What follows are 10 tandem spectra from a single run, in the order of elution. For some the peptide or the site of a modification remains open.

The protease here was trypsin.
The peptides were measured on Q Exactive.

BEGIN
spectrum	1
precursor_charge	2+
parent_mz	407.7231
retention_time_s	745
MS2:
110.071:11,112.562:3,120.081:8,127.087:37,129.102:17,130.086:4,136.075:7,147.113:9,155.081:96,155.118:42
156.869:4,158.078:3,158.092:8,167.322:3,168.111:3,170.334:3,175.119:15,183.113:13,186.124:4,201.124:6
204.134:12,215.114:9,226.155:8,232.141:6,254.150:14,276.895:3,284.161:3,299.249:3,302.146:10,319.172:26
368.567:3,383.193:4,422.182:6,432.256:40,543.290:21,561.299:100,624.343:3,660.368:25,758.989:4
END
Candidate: [Delta:H(2)C(2)]-AGVELSGR (90%)
Backbone bonds with an ion: 6 of 7
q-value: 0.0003
Neutral mass: 813.432 Da
Order taken from the database: A1-G2
Peak annotations:
175.119	y1+
232.141	y2+
319.172	y3+
432.256	y4+
561.299	y5+
660.368	y6+
155.081	b2+
254.150	b3+
383.193	b4+
158.092	y1-NH3+
215.114	y2-NH3+
302.146	y3-NH3+
543.290	y5-H2O+
127.087	a2+
226.155	a3+
183.113	int(LS-H2O)
201.124	int(LS)

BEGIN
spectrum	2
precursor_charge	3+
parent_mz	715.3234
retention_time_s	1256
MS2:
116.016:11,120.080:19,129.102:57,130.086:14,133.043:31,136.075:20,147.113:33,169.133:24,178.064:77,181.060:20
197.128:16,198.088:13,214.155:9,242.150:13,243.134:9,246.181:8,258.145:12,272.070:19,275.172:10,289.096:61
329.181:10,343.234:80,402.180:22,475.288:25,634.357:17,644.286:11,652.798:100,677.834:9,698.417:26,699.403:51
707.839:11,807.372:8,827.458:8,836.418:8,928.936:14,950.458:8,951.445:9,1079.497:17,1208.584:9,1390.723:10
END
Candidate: C[Carbamidomethyl]QLEN[Deamidated]GSFKENSDYQPVK (90%)
Backbone bonds with an ion: 11 of 17
Neutral mass: 2142.948 Da
Order taken from the database: C1-Q2, N5-S7, F8-K9, S12-D13, Y14-Q15
Peak annotations:
147.113	y1+
246.181	y2+
343.234	y3+
634.357	y5+
836.418	y7+
950.458	y8+
1079.497	y9+
677.834	y11++
807.372	y14++
289.096	b2+
402.180	b3+
129.102	y1-H2O+
130.086	y1-NH3+
272.070	b2-NH3+
133.043	a1+
169.133	int(PV-CO)
197.128	int(PV)
214.155	int(QL-CO)
242.150	int(QL)
243.134	int(LE)
258.145	int(KE)
120.080	imm. F
136.075	imm. Y

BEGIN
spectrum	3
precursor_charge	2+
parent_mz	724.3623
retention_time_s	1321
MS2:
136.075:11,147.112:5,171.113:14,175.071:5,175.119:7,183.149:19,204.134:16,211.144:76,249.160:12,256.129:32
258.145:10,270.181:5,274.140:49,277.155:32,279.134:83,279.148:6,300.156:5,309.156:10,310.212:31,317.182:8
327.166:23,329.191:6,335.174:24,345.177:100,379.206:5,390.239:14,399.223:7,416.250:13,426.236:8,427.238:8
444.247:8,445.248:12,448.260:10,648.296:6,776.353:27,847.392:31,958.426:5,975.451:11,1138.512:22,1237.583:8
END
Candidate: [Delta:H(2)C(2)]-LAVYQAGASEGAER (80%)
Neutral mass: 1446.710 Da
Peak annotations:
175.119	y1+
648.296	y6+
776.353	y8+
847.392	y9+
975.451	y10+
1138.512	y11+
1237.583	y12+
211.144	b2+
310.212	b3+
958.426	y10-NH3+
183.149	a2+
136.075	imm. Y

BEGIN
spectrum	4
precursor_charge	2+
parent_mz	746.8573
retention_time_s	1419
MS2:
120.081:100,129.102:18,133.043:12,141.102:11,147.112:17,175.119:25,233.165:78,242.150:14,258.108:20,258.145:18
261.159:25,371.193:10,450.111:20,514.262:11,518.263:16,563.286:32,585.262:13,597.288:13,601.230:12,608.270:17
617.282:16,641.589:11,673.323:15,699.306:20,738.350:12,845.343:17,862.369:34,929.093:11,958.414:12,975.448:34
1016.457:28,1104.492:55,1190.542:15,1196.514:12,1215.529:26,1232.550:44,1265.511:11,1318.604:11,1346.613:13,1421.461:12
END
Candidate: unknown
Neutral mass: 1491.700 Da

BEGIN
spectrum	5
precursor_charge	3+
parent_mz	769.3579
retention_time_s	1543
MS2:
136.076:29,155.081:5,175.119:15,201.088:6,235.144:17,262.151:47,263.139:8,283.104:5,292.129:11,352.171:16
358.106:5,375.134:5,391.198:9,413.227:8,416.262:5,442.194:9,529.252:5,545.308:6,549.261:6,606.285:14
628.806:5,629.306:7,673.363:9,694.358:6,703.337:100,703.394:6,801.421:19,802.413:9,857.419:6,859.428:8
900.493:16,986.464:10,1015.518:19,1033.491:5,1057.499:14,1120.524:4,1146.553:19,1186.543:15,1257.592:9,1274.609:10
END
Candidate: [Delta:H(2)C(2)]-KYVYNYEAESSSGVPGTADSR (75%)
Neutral mass: 2305.052 Da
Peak annotations:
175.119	y1+
262.151	y2+
549.261	y5+
606.285	y6+
703.337	y7+
352.171	y7++
802.413	y8+
859.428	y9+
1033.491	y11+
1120.524	y12+
694.358	b5+
857.419	b6+
986.464	b7+
1057.499	b8+
529.252	b8++
1186.543	b9+
155.081	int(PG)
201.088	int(EA)
235.144	int(YV-CO)
263.139	int(YV)
442.194	int(PGTAD)
136.076	imm. Y

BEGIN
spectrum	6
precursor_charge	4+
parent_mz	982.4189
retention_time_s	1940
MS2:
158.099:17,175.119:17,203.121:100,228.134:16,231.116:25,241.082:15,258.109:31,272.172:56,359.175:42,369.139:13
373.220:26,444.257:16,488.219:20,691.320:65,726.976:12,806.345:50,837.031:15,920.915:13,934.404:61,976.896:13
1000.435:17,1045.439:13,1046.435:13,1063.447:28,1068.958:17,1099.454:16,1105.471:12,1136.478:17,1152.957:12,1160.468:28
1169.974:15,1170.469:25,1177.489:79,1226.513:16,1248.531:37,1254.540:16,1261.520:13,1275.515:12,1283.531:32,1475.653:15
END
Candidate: not identified
Neutral mass: 3925.646 Da

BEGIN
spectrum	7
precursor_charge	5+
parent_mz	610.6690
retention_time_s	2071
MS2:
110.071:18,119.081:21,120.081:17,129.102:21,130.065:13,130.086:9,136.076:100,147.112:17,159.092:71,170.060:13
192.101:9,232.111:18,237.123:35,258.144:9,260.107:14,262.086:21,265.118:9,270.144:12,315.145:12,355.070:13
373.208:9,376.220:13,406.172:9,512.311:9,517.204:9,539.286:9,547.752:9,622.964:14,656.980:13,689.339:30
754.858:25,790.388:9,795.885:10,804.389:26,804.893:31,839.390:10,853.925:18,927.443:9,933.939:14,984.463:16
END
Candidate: N[Deamidated]SWQEGDTYTC[Carbamidomethyl]VVMHEALHNHYTQK (85%) or NSWQ[Deamidated]EGDTYTC[Carbamidomethyl]VVMHEALHNHYTQK (10%)
The peaks do not settle the modification site.
Backbone bonds with an ion: 12 of 24
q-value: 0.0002
Neutral mass: 3048.309 Da
Order taken from the database: N1-Q4, E5-Y9, H15-L18, N20-H21, T23-Q24
Peak annotations (first sequence):
147.112	y1+
376.220	y3+
539.286	y4+
270.144	y4++
790.388	y6+
927.443	y7+
689.339	y11++
754.858	y12++
804.389	y13++
853.925	y14++
933.939	y15++
622.964	y15+++
984.463	y16++
517.204	b4+
129.102	y1-H2O+
130.086	y1-NH3+
258.144	y2-NH3+
795.885	y13-NH3++
232.111	int(C[Carbamidomethyl]V-CO)
237.123	int(TY-CO)
260.107	int(C[Carbamidomethyl]V)
262.086	int(TC[Carbamidomethyl])
265.118	int(TY)
315.145	int(WQ)
110.071	imm. H
136.076	imm. Y
159.092	imm. W
804.893	y13++ M+1

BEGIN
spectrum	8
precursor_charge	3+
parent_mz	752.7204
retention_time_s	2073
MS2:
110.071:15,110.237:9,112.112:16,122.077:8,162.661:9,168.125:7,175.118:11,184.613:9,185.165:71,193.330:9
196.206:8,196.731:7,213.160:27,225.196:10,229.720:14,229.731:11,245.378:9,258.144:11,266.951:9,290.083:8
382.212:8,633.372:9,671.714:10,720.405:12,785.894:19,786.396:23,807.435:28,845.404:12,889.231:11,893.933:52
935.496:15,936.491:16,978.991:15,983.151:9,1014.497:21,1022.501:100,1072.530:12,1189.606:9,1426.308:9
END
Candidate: IVSGISEGQVETVQSSPITFR and a sodium ion in place of a proton (+21.982 Da), position not fixed by the fragments (40%)
Neutral mass: 2255.139 Da
Peak annotations:
175.118	y1+
633.372	y5+
720.405	y6+
807.435	y7+
935.496	y8+
785.894	y14++
893.933	y16++
978.991	y18++
1022.501	y19++
213.160	b2+
185.165	a2+
258.144	int(SGI)
786.396	y14++ M+1
936.491	y8+ M+1

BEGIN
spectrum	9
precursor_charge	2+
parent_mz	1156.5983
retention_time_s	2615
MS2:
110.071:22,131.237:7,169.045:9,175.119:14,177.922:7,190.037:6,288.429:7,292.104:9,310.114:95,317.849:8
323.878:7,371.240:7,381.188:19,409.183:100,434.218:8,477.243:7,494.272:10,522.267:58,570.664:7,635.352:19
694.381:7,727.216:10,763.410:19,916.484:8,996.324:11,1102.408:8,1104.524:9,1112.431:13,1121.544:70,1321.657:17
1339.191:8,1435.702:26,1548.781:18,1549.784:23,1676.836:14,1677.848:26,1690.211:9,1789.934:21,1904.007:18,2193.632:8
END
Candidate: DGHVILQLNSIPSNEFLC[Carbamidomethyl]VR as its M+1 isotope (99%)
Backbone bonds with an ion: 10 of 19
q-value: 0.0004
Neutral mass: 2311.182 Da (M+1 peak)
Order taken from the database: D1-H3, S10-I11, P12-L17, C18-V19
Peak annotations:
175.119	y1+
434.218	y3+
1121.544	y9+
1321.657	y11+
1435.702	y12+
1548.781	y13+
1676.836	y14+
1789.934	y15+
310.114	b3+
409.183	b4+
522.267	b5+
635.352	b6+
763.410	b7+
1104.524	y9-NH3+
292.104	b3-H2O+
381.188	a4+
494.272	a5+
110.071	imm. H
1549.784	y13+ M+1
1677.848	y14+ M+1

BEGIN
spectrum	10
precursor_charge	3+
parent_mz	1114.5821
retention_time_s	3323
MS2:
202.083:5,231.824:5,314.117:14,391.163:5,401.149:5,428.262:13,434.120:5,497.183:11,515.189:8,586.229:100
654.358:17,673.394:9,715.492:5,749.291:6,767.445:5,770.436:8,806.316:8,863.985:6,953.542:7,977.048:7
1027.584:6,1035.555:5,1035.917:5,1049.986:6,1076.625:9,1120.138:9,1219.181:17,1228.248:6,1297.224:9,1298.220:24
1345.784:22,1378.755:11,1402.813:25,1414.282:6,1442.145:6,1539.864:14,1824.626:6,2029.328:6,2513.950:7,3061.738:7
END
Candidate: C[Pyro-carbamidomethyl]VASNAYGVAQSVVNLSVHGPPVVSVLPEGPVR (40%)
Neutral mass: 3340.724 Da
Peak annotations:
428.262	y4+
654.358	y6+
767.445	y7+
953.542	y9+
1345.784	y13+
673.394	y13++
1402.813	y14+
1539.864	y15+
770.436	y15++
977.048	y19++
1219.181	y24++
1297.224	y26++
1378.755	y27++
1414.282	y28++
314.117	b3+
401.149	b4+
515.189	b5+
586.229	b6+
749.291	b7+
806.316	b8+
497.183	b5-H2O+
202.083	int(SN)